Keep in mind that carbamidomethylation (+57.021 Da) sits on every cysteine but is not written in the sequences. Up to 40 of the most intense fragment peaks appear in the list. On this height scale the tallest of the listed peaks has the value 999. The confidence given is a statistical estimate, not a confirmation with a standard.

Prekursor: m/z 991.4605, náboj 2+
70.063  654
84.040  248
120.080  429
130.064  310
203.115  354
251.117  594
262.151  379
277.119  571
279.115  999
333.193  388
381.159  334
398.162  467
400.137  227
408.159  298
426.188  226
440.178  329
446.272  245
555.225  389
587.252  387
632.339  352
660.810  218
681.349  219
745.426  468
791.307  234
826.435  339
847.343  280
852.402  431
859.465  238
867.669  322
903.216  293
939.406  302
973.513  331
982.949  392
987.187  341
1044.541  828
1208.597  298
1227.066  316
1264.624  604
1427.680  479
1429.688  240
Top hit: FMFEYGYANNLGELASR [confident]
Modifications: none; Elemental formula: C90H128N22O27S; Mass error: +1.2 ppm; Matched intensity: 56%; Backbone bonds with an ion: 12 of 16; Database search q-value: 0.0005; Observed mass: 1980.906 Da; Stretches of unproven order: F1-M2, G6-Y7, G12-E13, S16-R17
Peak annotations:
ion	m/z
imm. F	120.08
a2	251.12
y2	262.15
FE internal	277.12
b2	279.12
y3	333.19
MFE internal	408.16
b3	426.19
y4	446.27
b4	555.23
y6	632.34
y7	745.43
y15++	852.40
y8	859.47
y9	973.51
precursor-NH3++	982.95
y10	1044.54
y12	1264.62
y13	1427.68

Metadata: The sample was prepared from Haloferax mediterranei ATCC 33500. Sample conditions: strain: R-4 (ATCC 33500); material: membrane fraction (detergent micelles); genotype: wild type; treatment: anaerobic with 50 mM nitrate (denitrifying); time: 6 days anaerobic incubation; medium: 20% salt water with 0.5% yeast extract; extract: Triton X-100 solubilised membrane proteins; method: reversed-phase peptide LC, positive ESI QTOF, Auto MS/MS. The proteins had been digested by trypsin. The experiment used CID for fragmentation.